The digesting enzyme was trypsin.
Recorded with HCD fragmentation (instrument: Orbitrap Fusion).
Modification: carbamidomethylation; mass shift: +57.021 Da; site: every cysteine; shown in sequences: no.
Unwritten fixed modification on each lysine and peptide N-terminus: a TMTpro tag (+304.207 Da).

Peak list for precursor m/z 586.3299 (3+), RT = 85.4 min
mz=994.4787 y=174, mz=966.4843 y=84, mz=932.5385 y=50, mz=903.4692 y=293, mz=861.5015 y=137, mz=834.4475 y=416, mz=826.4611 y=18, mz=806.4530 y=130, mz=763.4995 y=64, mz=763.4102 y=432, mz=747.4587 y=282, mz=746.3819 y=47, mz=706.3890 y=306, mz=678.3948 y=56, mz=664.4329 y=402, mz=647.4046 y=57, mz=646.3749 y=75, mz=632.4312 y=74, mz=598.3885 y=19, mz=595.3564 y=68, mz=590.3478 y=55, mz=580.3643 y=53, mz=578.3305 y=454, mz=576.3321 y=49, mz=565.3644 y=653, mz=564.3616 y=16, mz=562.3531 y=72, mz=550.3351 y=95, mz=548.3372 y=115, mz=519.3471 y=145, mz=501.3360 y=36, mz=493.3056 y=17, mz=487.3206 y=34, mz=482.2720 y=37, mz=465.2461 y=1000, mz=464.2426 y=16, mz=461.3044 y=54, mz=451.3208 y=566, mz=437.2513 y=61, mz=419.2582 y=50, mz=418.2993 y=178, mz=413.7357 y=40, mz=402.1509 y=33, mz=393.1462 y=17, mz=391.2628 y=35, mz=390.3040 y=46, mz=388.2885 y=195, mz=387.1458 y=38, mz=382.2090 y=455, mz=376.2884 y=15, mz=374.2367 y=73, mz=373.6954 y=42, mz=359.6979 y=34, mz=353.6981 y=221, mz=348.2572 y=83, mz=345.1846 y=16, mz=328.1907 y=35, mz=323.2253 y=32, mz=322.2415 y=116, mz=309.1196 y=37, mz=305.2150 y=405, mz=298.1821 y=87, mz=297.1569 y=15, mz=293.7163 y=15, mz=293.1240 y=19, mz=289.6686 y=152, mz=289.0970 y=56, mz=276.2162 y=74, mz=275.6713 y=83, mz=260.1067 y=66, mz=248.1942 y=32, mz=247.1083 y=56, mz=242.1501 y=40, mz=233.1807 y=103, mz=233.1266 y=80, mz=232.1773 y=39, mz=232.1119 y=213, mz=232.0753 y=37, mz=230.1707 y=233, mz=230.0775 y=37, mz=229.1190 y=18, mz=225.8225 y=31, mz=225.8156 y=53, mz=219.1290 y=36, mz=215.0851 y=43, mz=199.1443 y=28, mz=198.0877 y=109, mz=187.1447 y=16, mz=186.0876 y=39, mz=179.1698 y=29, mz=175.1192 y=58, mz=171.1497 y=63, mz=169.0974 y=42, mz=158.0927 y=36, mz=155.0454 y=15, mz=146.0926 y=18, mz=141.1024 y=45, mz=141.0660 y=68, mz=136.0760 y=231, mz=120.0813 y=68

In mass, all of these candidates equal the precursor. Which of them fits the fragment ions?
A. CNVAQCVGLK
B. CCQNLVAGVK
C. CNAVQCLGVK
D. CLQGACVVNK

D - CLQGACVVNK. b and y ions matched to peaks: 2 for A, 2 for B, 2 for C and 10 for D.

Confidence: near certain, 99%
Fragment annotation: 451.32 y1, 565.36 y2, 664.43 y3, 763.50 y4, 465.25 b1, 578.33 b2, 706.39 b3, 763.41 b4, 834.45 b5, 994.48 b6, 548.34 y2-17, 647.40 y3-17, 746.38 b4-17, 437.25 a1, 550.34 a2, 678.39 a3, 806.45 a5, 966.48 a6, 158.09 internal QG-28, 171.15 internal VV-28, 186.09 internal QG, 199.14 internal VV, 232.08 internal AC, 232.11 internal CV-28, 242.15 internal LQ, 260.11 internal CV, 289.10 internal GAC, 305.22 whole tag